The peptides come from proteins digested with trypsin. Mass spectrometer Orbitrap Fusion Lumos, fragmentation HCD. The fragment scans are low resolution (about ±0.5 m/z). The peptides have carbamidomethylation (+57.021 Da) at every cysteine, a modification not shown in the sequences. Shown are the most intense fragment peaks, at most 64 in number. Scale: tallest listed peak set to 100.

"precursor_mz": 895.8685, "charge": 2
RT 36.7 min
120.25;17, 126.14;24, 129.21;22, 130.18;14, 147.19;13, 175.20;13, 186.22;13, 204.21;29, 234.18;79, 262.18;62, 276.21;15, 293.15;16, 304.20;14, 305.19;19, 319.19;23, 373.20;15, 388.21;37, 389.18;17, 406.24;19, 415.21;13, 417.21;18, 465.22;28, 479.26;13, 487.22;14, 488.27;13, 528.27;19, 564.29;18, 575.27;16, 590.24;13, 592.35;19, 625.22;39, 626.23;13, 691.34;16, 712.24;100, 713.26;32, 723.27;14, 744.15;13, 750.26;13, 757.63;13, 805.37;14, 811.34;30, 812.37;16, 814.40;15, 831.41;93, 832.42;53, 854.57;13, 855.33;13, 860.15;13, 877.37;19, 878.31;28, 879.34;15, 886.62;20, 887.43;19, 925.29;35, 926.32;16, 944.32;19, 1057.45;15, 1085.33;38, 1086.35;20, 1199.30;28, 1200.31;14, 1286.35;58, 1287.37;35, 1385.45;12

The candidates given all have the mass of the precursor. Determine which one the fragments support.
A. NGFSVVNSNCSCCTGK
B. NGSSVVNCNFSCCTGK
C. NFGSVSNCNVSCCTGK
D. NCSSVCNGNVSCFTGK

C, peptide NFGSVSNCNVSCCTGK. The matched b and y ions number 11 for A, 8 for B, 16 for C and 4 for D.

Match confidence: 99%
What each peak is: 147.19 [y1], 204.21 [y2], 305.19 [y3], 465.22 [y4], 625.22 [y5], 712.24 [y6], 811.34 [y7], 925.29 [y8], 1085.33 [y9], 1199.30 [y10], 1286.35 [y11], 1385.45 [y12], 262.18 [b2], 319.19 [b3], 406.24 [b4], 592.35 [b6], 129.21 [y1-H2O], 186.22 [y2-H2O], 388.21 [b4-H2O], 487.22 [b5-H2O], 575.27 [b6-NH3], 234.18 [a2], 564.29 [a6], 120.25 [F immonium], 626.23 [y5 M+1], 713.26 [y6 M+1], 812.37 [y7 M+1], 926.32 [y8 M+1], 1086.35 [y9 M+1], 1200.31 [y10 M+1], 1287.37 [y11 M+1]